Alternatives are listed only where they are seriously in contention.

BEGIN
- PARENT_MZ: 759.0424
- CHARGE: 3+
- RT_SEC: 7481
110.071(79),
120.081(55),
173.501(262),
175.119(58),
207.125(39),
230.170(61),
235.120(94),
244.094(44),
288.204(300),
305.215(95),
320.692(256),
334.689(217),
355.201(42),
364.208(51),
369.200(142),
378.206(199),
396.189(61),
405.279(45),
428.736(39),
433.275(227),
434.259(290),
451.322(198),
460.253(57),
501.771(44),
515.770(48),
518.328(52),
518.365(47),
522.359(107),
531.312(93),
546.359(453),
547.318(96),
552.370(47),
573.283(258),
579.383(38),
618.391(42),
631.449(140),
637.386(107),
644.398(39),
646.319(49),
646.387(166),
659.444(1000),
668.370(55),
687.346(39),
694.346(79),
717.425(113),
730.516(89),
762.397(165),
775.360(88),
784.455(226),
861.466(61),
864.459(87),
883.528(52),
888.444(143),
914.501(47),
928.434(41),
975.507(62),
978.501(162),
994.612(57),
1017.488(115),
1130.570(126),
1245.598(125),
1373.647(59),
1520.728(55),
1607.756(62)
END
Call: (+304.21)-EPHSFQDLEIENEDLR (99%)
Modified residues: a TMTpro tag on the N-terminus
Calculated monoisotopic mass: 2274.1089 Da
Backbone bonds with an ion: 13 of 15
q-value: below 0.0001
Annotation:
110.071  Imm-H
120.081  Imm-F
175.119  y_1
288.204  y_2
305.215  intact tag
334.689  b_3(2+)
369.200  b_4-H2O(2+)
378.206  b_4(2+)
434.259  b_1
515.770  b_6(2+)
531.312  b_2
573.283  b_7(2+)
646.319  y_5
668.370  b_3
694.346  b_9(2+)
775.360  y_6
888.444  y_7
928.434  b_13-NH3(2+)
1017.488  y_8
1130.570  y_9
1245.598  y_10
1373.647  y_11
1520.728  y_12
1607.756  y_13

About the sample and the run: The origin of the sample is Mus musculus. Cleaved with trypsin. Spectra from Orbitrap Fusion, fragmentation method HCD.